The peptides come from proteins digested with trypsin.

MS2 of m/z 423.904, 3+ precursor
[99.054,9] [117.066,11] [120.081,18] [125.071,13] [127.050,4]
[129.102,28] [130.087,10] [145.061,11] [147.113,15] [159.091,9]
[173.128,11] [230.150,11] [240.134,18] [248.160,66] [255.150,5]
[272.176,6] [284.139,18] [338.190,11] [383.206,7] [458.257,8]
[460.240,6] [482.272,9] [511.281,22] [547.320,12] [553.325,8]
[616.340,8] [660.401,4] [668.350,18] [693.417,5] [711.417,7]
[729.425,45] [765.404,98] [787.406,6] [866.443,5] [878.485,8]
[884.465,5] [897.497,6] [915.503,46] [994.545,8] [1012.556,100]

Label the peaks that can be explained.
117.066 (a2), 127.050 (b2-H2O), 129.102 (y1-H2O), 130.087 (y1-NH3), 145.061 (b2), 147.113 (y1), 159.091 (imm. W), 230.150 (a3), 240.134 (b3-H2O), 248.160 (y2), 284.139 (internal PW), 338.190 (y8+++), 458.257 (y7++), 460.240 (y4), 482.272 (internal LRPD), 553.325 (internal PWLR), 616.340 (y5), 711.417 (y6-H2O), 729.425 (y6), 765.404 (internal PWLRPD), 897.497 (y7-H2O), 915.503 (y7), 994.545 (y8-H2O), 1012.556 (y8)

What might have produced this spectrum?
GSLPWLRPDTK, probability 99%